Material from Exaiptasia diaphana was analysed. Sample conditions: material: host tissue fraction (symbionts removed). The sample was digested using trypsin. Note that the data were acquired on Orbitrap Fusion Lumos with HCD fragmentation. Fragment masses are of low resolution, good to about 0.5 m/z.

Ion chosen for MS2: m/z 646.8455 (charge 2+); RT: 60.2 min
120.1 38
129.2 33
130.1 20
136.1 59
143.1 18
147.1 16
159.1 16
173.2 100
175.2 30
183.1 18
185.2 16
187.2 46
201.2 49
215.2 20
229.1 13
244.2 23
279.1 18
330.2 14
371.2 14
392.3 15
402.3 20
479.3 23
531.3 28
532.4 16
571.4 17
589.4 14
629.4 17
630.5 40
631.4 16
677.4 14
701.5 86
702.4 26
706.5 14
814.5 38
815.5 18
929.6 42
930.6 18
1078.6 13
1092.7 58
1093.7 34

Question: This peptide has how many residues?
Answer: The peptide is 11 residues long.

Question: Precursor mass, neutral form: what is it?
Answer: Neutral mass: 1291.676 Da; formula: (m/z − 1.00728) × 2.

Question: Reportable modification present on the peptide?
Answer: None to report.

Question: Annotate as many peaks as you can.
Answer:
175.2: y1
402.3: y3
531.3: y4
630.5: y5
701.5: y6
814.5: y7
929.6: y8
1092.7: y9
201.2: b2
479.3: b4
183.1: b2-H2O
173.2: a2
136.1: Y immonium
631.4: y5 13C
702.4: y6 13C
815.5: y7 13C
930.6: y8 13C
1093.7: y9 13C

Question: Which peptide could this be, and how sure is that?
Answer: SIYDIAVELNR
Reliability: 0.99